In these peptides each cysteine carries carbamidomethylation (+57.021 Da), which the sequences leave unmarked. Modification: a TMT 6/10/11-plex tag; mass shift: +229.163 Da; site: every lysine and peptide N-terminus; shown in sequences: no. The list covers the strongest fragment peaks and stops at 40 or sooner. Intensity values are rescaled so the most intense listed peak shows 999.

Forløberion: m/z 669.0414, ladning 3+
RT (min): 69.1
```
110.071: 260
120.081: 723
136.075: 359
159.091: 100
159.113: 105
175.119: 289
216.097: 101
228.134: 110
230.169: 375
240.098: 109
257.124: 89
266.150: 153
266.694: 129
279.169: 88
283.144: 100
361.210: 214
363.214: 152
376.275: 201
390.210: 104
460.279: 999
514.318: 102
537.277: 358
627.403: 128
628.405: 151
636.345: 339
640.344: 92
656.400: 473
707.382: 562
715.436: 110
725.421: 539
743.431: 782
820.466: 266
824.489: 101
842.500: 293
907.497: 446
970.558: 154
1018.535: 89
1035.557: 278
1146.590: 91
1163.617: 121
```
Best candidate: MVPVSVQQSLAVFSQR
Estimated probability: 0.99
Elemental formula: C86[13C]4H150N23[15N]O25S
Monoisotopic mass: 2004.1029 Da
Precursor mass error: -0.3 ppm
Backbone bonds with an ion: 13 of 15
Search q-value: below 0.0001
Residues the ladder does not order: P3-V4, S14-Q15
Identified fragments: 120.081 (imm(F)), 175.119 (y1), 216.097 (internal-QS), 228.134 (internal-VQ), 230.169 (tag ion), 257.124 (internal-QQ), 361.210 (b1), 390.210 (y3), 460.279 (b2), 537.277 (y4), 628.405 (a4), 636.345 (y5), 656.400 (b4), 707.382 (y6), 715.436 (a5), 725.421 (b5-H2O), 743.431 (b5), 820.466 (y7), 824.489 (b6-H2O), 842.500 (b6), 907.497 (y8), 970.558 (b7), 1018.535 (y9-NH3), 1035.557 (y9), 1146.590 (y10-NH3), 1163.617 (y10)

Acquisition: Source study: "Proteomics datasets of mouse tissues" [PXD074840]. Derived from Mus musculus. Sample details: strain: C57BL/6N; sex: male and female mixed in TMT set. Enzyme used for proteolysis: trypsin. Acquisition: HCD on Orbitrap Exploris 240.